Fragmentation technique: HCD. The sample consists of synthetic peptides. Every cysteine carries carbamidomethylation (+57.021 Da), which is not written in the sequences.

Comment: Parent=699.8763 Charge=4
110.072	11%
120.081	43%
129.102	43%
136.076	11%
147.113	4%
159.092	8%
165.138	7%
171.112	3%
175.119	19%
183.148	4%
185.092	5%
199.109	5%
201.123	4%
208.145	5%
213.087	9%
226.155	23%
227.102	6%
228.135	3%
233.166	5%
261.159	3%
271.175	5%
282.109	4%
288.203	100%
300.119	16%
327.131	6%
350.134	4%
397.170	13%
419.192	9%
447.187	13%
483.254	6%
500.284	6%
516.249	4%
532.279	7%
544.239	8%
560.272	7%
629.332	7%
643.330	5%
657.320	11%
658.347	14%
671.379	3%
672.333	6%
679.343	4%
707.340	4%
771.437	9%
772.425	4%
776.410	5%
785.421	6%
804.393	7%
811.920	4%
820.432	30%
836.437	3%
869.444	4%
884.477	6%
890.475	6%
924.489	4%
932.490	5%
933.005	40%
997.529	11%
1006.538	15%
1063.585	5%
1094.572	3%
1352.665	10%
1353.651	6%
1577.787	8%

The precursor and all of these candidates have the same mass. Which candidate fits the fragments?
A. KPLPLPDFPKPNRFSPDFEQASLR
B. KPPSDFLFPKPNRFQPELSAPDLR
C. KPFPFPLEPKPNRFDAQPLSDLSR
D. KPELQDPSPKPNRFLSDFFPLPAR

KPPSDFLFPKPNRFQPELSAPDLR, choice B. The counts of b and y ions that match are 4 for A, 14 for B, 3 for C and 2 for D.

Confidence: high
Interpreted peaks: 288.203 y2 | 120.081 immonium F | 933.005 y16++ | 820.432 y14++ | 226.155 b2 | 175.119 y1 | 300.119 int PSD | 1006.538 y17++ | 658.347 y6 | 447.187 int PSDF | 397.170 int PPSD | 997.529 y9 | 657.320 int PPSDFL | 213.087 int PD | 771.437 y7 | 544.239 int PPSDF | 560.272 int PSDFL | 672.333 b6 | 785.421 b7 | 500.284 y4 | 227.102 int PE | 884.477 y15++ | 483.254 y4-NH3 | 271.175 y2-NH3 | 233.166 int FL-CO | 932.490 b8 | 185.092 int PS | 208.145 b2-H2O | 643.330 int PNRFQ | 199.109 int PE-CO | 282.109 int PSD-H2O | 707.340 int PSDFLF | 924.489 y16-NH3++ | 811.920 y14-NH3++ | 350.134 int SDF | 201.123 int LS | 261.159 int FL